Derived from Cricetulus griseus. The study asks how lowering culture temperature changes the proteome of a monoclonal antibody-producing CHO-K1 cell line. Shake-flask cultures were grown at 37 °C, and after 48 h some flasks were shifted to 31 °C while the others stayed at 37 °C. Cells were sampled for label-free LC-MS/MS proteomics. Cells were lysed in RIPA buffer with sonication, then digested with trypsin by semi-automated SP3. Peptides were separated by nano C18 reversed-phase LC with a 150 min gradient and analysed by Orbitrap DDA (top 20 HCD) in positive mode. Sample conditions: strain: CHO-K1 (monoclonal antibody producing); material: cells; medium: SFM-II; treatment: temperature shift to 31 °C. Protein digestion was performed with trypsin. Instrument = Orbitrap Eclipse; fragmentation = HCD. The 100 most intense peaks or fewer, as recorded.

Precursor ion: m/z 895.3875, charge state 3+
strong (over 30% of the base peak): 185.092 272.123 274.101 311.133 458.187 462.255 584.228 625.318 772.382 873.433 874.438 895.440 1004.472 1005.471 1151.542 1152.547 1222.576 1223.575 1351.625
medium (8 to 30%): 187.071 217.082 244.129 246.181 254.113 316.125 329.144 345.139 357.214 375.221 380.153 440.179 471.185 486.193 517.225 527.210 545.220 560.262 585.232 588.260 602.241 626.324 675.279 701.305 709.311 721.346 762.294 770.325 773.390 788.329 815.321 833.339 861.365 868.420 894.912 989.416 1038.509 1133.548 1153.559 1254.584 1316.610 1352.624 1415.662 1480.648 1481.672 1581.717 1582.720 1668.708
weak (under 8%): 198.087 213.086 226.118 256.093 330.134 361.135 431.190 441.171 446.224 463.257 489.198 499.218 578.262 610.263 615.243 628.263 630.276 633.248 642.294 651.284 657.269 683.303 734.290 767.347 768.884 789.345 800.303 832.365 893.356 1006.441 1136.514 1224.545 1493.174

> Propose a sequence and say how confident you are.
[Acetyl]-AASGESGVSGGGGSTEEAFMTFYSEVK
Confidence: high

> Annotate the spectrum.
{"246.18": "y2+ +VK", "375.22": "y3+ +E", "462.26": "y4+ +S", "625.32": "y5+ +Y", "772.38": "y6+ +F", "873.43": "y7+ +T", "1004.47": "y8+ +M", "1151.54": "y9+ +F", "1222.58": "y10+ +A", "1351.63": "y11+ +E", "1581.72": "y13+ +TE", "185.09": "b2+ +[Acetyl]-AA", "272.12": "b3+ +S", "329.14": "b4+ +G", "458.19": "b5+ +E", "545.22": "b6+ +S", "602.24": "b7+ +G", "701.31": "b8+ +V", "357.21": "y3-H2O+", "254.11": "b3-H2O+", "311.13": "b4-H2O+", "440.18": "b5-H2O+", "527.21": "b6-H2O+", "584.23": "b7-H2O+", "683.30": "b8-H2O+", "770.33": "b9-H2O+", "244.13": "a3+", "517.23": "a6+", "187.07": "internal GE", "217.08": "internal ES", "256.09": "internal SGE-H2O", "274.10": "internal SGE", "345.14": "internal ASGE", "361.14": "internal SGES", "499.22": "internal TFYS", "463.26": "y4+ isotope", "585.23": "b7-H2O+ isotope", "626.32": "y5+ isotope", "773.39": "y6+ isotope", "874.44": "y7+ isotope", "1005.47": "y8+ isotope", "1152.55": "y9+ isotope", "1153.56": "y9+ 2nd isotope", "1223.58": "y10+ isotope", "1352.62": "y11+ isotope", "1582.72": "y13+ isotope"}